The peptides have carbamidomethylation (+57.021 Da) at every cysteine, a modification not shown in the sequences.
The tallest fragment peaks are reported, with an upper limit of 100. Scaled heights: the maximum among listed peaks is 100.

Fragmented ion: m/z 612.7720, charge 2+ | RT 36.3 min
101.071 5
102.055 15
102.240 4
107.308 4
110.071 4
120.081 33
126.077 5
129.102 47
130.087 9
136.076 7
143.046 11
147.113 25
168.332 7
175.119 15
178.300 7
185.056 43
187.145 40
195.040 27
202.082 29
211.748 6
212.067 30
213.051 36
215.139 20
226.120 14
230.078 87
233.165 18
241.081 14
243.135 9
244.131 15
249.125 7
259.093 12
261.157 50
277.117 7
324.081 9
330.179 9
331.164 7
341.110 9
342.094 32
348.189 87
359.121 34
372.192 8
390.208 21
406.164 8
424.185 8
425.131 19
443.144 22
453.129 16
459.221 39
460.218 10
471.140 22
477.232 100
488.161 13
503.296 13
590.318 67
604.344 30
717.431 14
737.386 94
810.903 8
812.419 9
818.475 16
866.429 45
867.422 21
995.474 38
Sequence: DNEEFIESNK (99%)
PTMs: none; Formula: C51H77N13O22; Monoisotopic mass: 1223.5306 Da; Error: -0.9 ppm; Backbone bonds with an ion: 8 of 9; Source protein: Ceruloplasmin (LOC113918504, A0A6J2CL08); Residues: 948-957; Taxon: Zalophus californianus; Neutral mass: 1223.529 Da
Fragment assignments:
* 102.055 = Imm-E
* 120.081 = Imm-F
* 129.102 = y1-H2O
* 130.087 = y1-NH3
* 147.113 = y1
* 202.082 = a2
* 212.067 = b2-H2O
* 213.051 = b2-NH3
* 215.139 = internal-IE-CO
* 230.078 = b2
* 241.081 = internal-EE-H2O
* 243.135 = internal-IE
* 244.131 = y2-NH3
* 249.125 = internal-EF-CO
* 259.093 = internal-EE
* 261.157 = y2
* 277.117 = internal-EF
* 330.179 = y3-H2O
* 331.164 = y3-NH3
* 341.110 = b3-H2O
* 342.094 = b3-NH3
* 348.189 = y3
* 359.121 = b3
* 406.164 = internal-EEF
* 459.221 = y4-H2O
* 471.140 = b4-NH3
* 477.232 = y4
* 488.161 = b4
* 590.318 = y5
* 737.386 = y6
* 866.429 = y7
* 995.474 = y8

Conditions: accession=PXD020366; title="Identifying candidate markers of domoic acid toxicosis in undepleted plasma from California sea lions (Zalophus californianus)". Organism(s): Zalophus californianus. The sample: material: plasma, undepleted. Proteins were cut into peptides with trypsin. MS used: Orbitrap Fusion Lumos.